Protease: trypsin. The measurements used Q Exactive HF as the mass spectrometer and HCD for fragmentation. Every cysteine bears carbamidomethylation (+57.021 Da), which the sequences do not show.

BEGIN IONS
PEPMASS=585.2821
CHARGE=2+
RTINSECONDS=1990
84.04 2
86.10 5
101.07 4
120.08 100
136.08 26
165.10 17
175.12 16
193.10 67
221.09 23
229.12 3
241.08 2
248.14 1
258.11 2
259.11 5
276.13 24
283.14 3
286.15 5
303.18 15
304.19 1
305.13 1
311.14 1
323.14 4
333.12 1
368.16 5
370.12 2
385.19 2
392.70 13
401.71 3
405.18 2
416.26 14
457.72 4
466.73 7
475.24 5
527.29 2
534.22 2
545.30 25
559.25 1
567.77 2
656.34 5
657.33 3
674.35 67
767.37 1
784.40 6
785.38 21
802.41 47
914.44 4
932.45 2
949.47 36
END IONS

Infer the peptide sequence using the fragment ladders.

The precursor sits at m/z 585.2821 with charge 2+, so the neutral mass is 1168.550 Da.

y series | from C-terminus | start H2O + H+ (19.018):
y1 175.12: +156.10 = R
y2 303.18: +128.06 = Q
y3 416.26: +113.08 = L/I
y4 545.30: +129.04 = E
y5 674.35: +129.05 = E
y6 802.41: +128.06 = Q
y7 949.47: +147.06 = F
From the last y ion to the whole peptide (MH+): 220.09 = a gap (could be G + Y, in either order)

b series, reading in from the N-terminus, initial value a proton (1.007):
b2 221.09: +220.08 = a gap (could be G + Y, in either order)
b3 368.16: +147.07 = F

Reading, N- to C-terminus: <220.08>FQEELQR (unresolved stretches are given as masses). Each L may be isoleucine.

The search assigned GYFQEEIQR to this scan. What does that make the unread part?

The gap of 220.08 is GY, calculated 220.085.
Total: 1168.551 Da calculated, 1168.550 Da from the precursor.

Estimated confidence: 0.99
Ions assigned: y1 (175.12), y2 (303.18), y3 (416.26), y4 (545.30), y5 (674.35), y6 (802.41), y6++ (401.71), y7 (949.47), y7++ (475.24), b2 (221.09), b3 (368.16), y2-NH3 (286.15), y4-H2O (527.29), y5-H2O (656.34), y6-H2O (784.40), y6-NH3 (785.38), y6-H2O++ (392.70), y7-NH3 (932.45), y7-NH3++ (466.73), a2 (193.10), FQ-CO internal (248.14), QE internal (258.11), FQ internal (276.13), YF-CO internal (283.14), YF internal (311.14), FQE internal (405.18), FQEE internal (534.22), imm E-H2O (84.04), imm L/I (86.10), imm Q (101.07), imm F (120.08), imm Y (136.08)